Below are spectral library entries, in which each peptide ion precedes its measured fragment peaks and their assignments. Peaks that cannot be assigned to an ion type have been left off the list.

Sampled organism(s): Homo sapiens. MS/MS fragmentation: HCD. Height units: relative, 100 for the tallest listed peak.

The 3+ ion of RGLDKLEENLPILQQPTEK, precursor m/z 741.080
129.103 7 y(1)-H2O
183.149 27 internal LP-CO
211.145 19 internal LP
242.150 6 internal LQ
243.135 8 internal LE
324.228 7 internal LPI
327.215 7 b(3)
333.208 11 b(6)-H2O++
442.241 63 b(4)
456.250 12 y(4)-H2O
471.258 8 b(8)++
474.257 56 y(4)
519.766 7 b(9)-NH3++
527.300 17 y(9)++
570.337 11 b(5)
576.309 15 b(10)-NH3++
580.346 19 internal PILQQ
584.305 10 y(5)-H2O
584.822 14 b(10)++
585.292 21 y(5)-NH3
602.315 6 y(5)
633.346 6 b(11)++
681.372 8 b(12)-NH3++
683.422 10 b(6)
689.890 6 b(12)++
712.369 8 y(6)-H2O
713.353 15 y(6)-NH3
730.380 13 y(6)
812.465 9 b(7)
843.459 33 y(7)
941.510 10 b(8)
956.545 13 y(8)
1038.532 8 b(9)-NH3
1053.597 100 y(9)
Certainty: very strong

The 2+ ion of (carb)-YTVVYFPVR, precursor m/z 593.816
120.081 21 immonium F
136.076 75 immonium Y
158.093 3 y(1)-NH3
169.134 11 internal PV-CO
171.149 4 internal VV-CO
173.128 13 internal TV-CO
175.119 35 y(1)
179.081 60 a(1)
183.113 6 internal TV-H2O
197.128 10 internal PV
199.144 4 internal VV
201.123 10 internal TV
207.077 34 b(1)
235.144 16 internal VY-CO
257.161 4 y(2)-NH3
263.139 18 internal VY
280.129 3 a(2)
283.144 4 internal YF-CO
290.114 72 b(2)-H2O
300.192 5 internal TVV
308.124 36 b(2)
311.140 3 internal YF
354.214 57 y(3)-NH3
371.240 33 y(3)
389.182 29 b(3)-H2O
407.192 12 b(3)
501.282 10 y(4)-NH3
506.260 4 b(4)
518.309 31 y(4)
681.373 91 y(5)
780.441 100 y(6)
879.510 31 y(7)
980.557 22 y(8)
Certainty: very strong

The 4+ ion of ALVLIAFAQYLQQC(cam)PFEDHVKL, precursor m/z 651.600
185.129 100 b(2)
185.164 36 internal LV-CO
191.118 22 internal AF-CO
199.181 47 internal LI-CO
200.103 20 internal AQ
213.160 35 internal LV
219.113 26 internal AF
227.176 23 internal LI
237.134 14 internal HV
242.150 29 internal LQ
257.124 16 internal QQ
260.197 37 y(2)
284.197 72 b(3)
298.211 16 internal LIA
326.244 15 internal LVL
347.171 14 internal FAQ
363.167 11 internal AQY
397.281 39 b(4)
405.213 12 internal QYL
492.761 17 y(8)++
496.326 18 y(4)
510.361 13 b(5)
572.778 12 y(9)++
581.402 19 b(6)
611.350 11 y(5)
628.290 16 y(10)-NH3++
691.830 18 y(11)-H2O++
692.323 31 y(11)-NH3++
728.467 11 b(7)
740.390 15 y(6)
757.372 18 y(12)++
838.909 15 y(13)++
887.466 12 y(7)
894.429 11 y(14)-NH3++
984.514 96 y(8)
1144.545 33 y(9)
1254.582 11 y(10)-H2O
1255.576 21 y(10)-NH3
1272.614 16 y(10)
1400.656 12 y(11)
Certainty: very strong